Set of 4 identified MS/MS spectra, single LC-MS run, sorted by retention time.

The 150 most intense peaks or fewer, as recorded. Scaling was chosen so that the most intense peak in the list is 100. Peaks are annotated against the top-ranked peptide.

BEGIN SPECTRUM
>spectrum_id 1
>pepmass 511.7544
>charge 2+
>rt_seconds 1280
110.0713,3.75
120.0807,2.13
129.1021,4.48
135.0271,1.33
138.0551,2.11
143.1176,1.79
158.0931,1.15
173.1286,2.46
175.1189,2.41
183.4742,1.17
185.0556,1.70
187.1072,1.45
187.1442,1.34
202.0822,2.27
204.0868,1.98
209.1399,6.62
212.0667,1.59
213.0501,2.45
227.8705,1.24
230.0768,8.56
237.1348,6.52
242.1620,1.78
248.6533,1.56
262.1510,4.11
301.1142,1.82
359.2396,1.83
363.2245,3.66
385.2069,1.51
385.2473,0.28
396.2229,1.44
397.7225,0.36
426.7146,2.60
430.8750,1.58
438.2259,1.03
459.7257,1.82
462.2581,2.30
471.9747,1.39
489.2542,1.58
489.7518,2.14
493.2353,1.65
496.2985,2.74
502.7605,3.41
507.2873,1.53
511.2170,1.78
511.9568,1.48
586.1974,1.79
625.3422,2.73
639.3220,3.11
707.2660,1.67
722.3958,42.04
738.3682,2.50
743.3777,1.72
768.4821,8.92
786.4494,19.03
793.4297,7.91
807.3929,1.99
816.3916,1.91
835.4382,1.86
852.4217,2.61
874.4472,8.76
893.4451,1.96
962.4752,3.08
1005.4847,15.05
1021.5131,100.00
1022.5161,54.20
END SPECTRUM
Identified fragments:
175.1189 → y1
359.2396 → y3
496.2985 → y4
248.6533 → y4^2+
625.3422 → y5
722.3958 → y6
793.4297 → y7
230.0768 → b2
301.1142 → b3
158.0931 → y1-17
212.0667 → b2-18
213.0501 → b2-17
202.0822 → a2
110.0713 → immonium H
Candidates:
* DNAPEHALR (high, 99%)
Chemical formula: C42H67N15O15; Calculated mass: 1021.4941 Da; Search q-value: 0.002; Taxon: Homo sapiens

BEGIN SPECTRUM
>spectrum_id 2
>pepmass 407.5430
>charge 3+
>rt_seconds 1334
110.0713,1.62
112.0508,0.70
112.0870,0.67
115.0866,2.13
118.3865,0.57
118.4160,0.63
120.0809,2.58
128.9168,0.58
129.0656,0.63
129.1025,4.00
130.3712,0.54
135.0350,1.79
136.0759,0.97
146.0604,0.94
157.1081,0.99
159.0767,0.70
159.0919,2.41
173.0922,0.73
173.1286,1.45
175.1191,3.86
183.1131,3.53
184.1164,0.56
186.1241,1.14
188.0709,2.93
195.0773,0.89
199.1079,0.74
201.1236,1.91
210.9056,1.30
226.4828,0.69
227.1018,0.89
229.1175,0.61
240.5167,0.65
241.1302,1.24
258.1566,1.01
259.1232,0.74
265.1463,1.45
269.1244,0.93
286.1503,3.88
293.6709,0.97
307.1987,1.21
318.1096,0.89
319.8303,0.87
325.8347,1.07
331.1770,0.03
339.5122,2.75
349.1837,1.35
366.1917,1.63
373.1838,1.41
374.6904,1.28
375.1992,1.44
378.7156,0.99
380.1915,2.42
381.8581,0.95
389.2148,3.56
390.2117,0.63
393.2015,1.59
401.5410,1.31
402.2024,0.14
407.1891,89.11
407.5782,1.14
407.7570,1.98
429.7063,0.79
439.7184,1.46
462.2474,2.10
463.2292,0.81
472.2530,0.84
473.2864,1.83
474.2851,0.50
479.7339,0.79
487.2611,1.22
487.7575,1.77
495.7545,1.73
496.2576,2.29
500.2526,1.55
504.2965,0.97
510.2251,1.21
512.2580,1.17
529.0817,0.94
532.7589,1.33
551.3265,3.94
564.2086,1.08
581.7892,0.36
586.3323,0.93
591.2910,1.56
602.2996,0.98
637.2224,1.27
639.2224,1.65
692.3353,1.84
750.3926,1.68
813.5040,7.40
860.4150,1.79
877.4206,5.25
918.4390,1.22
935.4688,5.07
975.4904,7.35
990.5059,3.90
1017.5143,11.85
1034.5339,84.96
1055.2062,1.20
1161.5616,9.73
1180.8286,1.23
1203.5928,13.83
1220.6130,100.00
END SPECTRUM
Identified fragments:
462.2474 → y3
591.2910 → y4
692.3353 → y5
935.4688 → y7
532.7589 → y8^2+
286.1503 → b2
373.1838 → b3
265.1463 → b4^2+
380.1915 → b6^2+
860.4150 → b7
918.4390 → y7-17
269.1244 → b2-17
512.2580 → b4-17
500.2526 → b8-17^2+
258.1566 → a2
401.5410 → p-18^3+
1220.6130 → p
112.0870 → immonium R-17
159.0919 → immonium W
Candidates:
* RESRTETRW (fairly high, 90%)
Chemical formula: C50H81N19O17; Calculated mass: 1219.6058 Da; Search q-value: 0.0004; Taxon: Homo sapiens

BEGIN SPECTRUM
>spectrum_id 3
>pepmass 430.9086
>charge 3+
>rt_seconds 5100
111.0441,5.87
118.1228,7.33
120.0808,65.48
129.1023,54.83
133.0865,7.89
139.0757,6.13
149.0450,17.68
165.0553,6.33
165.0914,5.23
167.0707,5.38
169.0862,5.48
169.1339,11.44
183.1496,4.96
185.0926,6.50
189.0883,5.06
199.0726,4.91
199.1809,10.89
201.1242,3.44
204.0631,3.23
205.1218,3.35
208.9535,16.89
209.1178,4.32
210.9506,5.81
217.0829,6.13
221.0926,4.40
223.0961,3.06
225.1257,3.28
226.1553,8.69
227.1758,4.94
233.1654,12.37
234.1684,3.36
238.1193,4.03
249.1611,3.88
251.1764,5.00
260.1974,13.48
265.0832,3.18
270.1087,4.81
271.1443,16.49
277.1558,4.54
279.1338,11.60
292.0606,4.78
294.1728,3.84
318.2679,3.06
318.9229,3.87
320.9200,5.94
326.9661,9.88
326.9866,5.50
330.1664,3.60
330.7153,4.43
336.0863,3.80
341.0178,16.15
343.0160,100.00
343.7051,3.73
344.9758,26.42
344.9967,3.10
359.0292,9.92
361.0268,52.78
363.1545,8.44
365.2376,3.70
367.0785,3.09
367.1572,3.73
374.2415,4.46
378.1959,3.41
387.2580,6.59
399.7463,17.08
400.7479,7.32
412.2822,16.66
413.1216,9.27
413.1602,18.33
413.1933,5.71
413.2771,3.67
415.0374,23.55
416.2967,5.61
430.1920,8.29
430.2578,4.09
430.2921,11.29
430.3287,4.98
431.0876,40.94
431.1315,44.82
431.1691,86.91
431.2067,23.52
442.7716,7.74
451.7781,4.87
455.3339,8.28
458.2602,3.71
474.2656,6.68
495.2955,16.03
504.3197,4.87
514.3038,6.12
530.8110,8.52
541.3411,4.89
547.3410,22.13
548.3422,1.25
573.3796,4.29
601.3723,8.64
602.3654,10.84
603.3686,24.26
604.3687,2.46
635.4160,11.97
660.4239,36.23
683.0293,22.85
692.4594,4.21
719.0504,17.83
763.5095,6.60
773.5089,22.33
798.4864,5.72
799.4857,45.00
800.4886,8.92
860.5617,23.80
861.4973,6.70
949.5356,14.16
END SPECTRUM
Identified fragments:
260.1974 → y2
416.2967 → y3
547.3410 → y4
660.4239 → y5
330.7153 → y5^2+
773.5089 → y6
387.2580 → y6^2+
451.7781 → y7^2+
495.2955 → y8^2+
530.8110 → y9^2+
129.1023 → y1-18
442.7716 → y7-18^2+
548.3422 → y4 M+1
Candidates:
* ETASELLMRLK (fairly high, 90%)
Chemical formula: C55H99N15O18S; Calculated mass: 1289.7013 Da; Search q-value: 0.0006; Taxon: Homo sapiens

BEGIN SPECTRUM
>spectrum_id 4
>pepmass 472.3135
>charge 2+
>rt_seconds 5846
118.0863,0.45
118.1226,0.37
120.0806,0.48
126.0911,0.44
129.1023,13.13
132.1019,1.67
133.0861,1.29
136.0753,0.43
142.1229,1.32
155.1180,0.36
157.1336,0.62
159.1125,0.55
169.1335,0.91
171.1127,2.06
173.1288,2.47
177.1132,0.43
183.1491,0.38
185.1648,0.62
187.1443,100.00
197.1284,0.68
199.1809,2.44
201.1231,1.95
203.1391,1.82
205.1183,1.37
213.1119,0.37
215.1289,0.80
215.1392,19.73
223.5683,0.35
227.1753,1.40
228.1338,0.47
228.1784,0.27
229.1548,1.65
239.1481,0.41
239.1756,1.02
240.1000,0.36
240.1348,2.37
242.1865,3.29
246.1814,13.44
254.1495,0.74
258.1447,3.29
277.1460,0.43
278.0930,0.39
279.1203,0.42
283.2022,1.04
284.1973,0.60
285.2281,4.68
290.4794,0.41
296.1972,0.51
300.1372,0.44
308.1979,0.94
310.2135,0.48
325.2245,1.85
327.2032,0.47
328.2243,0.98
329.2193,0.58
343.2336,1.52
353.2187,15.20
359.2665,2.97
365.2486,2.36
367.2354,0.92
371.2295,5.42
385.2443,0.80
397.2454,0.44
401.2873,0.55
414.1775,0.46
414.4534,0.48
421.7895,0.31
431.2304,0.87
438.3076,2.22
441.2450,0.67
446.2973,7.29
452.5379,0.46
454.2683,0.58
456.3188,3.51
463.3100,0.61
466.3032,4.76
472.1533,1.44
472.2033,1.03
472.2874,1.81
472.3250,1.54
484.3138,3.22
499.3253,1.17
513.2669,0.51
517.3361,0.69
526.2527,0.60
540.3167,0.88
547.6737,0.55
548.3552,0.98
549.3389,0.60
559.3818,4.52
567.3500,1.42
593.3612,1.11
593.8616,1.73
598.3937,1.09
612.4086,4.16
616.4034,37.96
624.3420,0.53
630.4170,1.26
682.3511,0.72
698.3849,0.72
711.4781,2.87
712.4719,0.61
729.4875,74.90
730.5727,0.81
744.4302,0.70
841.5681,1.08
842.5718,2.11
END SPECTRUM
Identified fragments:
118.0863 → y1
246.1814 → y2
359.2665 → y3
446.2973 → y4
559.3818 → y5
616.4034 → y6
729.4875 → y7
365.2486 → y7^2+
842.5718 → y8
421.7895 → y8^2+
215.1392 → b2
328.2243 → b3
385.2443 → b4
229.1548 → y2-17
598.3937 → y6-18
711.4781 → y7-18
197.1284 → b2-18
310.2135 → b3-18
367.2354 → b4-18
567.3500 → b6-18
187.1443 → a2
463.3100 → p-18^2+
171.1127 → int. IG
173.1288 → int. LS-28
199.1809 → int. LI-28
201.1231 → int. LS
227.1753 → int. LI
240.1348 → int. GLS-18
242.1865 → int. IK
258.1447 → int. GLS
284.1973 → int. LIG
329.2193 → int. SIK
371.2295 → int. IGLS
228.1784 → int. LI M+1
Candidates:
* TLIGLSIKV (high, 99%)
Chemical formula: C44H82N10O12; Calculated mass: 942.6114 Da; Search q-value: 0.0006; Taxon: Homo sapiens

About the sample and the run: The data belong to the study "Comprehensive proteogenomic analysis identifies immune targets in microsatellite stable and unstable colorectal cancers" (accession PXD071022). Species sampled: Homo sapiens. Recorded for this sample: material: primary tumor tissue (colon); clinical group: colorectal adenocarcinoma; extract: HLA class I peptides (W6/32 immunoprecipitation). Digestion enzyme: none used. Instrument: Orbitrap Ascend.